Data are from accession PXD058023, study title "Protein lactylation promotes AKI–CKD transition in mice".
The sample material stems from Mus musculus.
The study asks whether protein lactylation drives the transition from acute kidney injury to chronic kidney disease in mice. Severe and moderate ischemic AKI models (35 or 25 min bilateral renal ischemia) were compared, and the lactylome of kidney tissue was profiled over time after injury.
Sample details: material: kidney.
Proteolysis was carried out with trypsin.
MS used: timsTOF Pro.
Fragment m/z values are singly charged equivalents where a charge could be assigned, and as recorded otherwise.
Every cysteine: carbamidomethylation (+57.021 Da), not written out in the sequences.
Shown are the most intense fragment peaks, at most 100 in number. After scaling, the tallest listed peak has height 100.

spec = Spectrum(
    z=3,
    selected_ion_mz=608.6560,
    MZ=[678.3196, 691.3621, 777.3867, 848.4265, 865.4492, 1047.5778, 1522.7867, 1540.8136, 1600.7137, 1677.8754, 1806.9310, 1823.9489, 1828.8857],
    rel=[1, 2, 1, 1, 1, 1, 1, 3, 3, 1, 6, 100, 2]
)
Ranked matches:
1. RTFDSAVAK(+86.04)ALEHHR: uncertain, 40%
Matched peaks: b(6) = 678.3196 | y(5) = 691.3621 | b(7) = 777.3867 | b(8) = 848.4265 | y(8) = 1047.5778 | prec = 1823.9489